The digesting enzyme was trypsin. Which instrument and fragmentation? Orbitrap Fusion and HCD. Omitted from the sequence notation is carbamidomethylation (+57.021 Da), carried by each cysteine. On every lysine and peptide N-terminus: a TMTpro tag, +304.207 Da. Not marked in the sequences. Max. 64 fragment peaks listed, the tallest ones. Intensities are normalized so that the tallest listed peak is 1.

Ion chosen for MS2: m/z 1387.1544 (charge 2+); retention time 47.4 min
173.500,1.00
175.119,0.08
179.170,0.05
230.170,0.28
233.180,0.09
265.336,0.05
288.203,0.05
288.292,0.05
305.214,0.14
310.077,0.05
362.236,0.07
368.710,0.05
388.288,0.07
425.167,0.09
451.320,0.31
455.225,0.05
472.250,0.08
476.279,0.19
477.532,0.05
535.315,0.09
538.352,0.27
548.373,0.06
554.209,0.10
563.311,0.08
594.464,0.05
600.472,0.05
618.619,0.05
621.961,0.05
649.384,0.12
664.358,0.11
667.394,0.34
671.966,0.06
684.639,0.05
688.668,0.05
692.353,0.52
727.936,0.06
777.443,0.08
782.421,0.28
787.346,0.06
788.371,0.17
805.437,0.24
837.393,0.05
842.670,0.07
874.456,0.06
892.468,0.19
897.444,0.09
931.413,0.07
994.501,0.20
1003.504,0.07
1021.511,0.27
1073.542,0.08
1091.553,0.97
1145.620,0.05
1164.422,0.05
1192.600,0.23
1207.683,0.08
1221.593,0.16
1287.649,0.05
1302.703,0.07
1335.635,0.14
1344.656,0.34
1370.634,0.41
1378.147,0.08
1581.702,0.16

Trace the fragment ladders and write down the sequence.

The precursor at m/z 1387.1544, charge 2+, has a neutral mass of 2772.294 Da.

y ladder, read from the C-terminal end, beginning with water plus a proton (19.018):
y1 451.320: +432.302 = K(+304.21)
y2 538.352: +87.032 = S
y3 667.394: +129.042 = E
y4 782.421: +115.027 = D
y5 897.444: +115.023 = D
y6 994.501: +97.057 = P
y7 1091.553: +97.052 = P
y8 1192.600: +101.047 = T
The last y ion falls 1580.70 short of MH+, which corresponds to an open gap

The b series goes from the N-terminus, and its starting value is a proton (1.007):
b1 362.236: +361.229 = G with the terminal +304.21
b2 476.279: +114.043 = N
b3 563.311: +87.032 = S
b4 692.353: +129.042 = E
b5 805.437: +113.084 = L/I
b6 892.468: +87.031 = S
b7 1021.511: +129.043 = E
b9 1221.593: +200.082 = a gap (could be A + E, in either order)
b10 1335.635: +114.042 = N
b12 1581.702: +246.067 = a gap (could be D + M, in either order)

The steps fix GNSELSE[200.082]N[246.067]TPPDDESK, where a mass stands for residues that they leave open. L stands for leucine or isoleucine, which have the same mass.

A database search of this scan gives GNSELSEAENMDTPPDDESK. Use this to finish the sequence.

Gap 200.082 -> AE (200.080)
Gap 246.067 -> MD (246.067)
The whole peptide comes to 2772.289 Da, against 2772.294 measured.

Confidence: 0.99
Annotation: [(305.214, "whole tag"), (362.236, "b1"), (425.167, "internal PPDD"), (451.320, "y1"), (476.279, "b2"), (535.315, "a3"), (538.352, "y2"), (554.209, "internal PPDDE"), (563.311, "b3"), (649.384, "y3-H2O"), (664.358, "a4"), (667.394, "y3"), (692.353, "b4"), (777.443, "a5"), (782.421, "y4"), (805.437, "b5"), (874.456, "b6-H2O"), (892.468, "b6"), (897.444, "y5"), (994.501, "y6"), (1003.504, "b7-H2O"), (1021.511, "b7"), (1073.542, "y7-H2O"), (1091.553, "y7"), (1192.600, "y8"), (1221.593, "b9"), (1335.635, "b10"), (1378.147, "precursor-H2O++"), (1581.702, "b12")]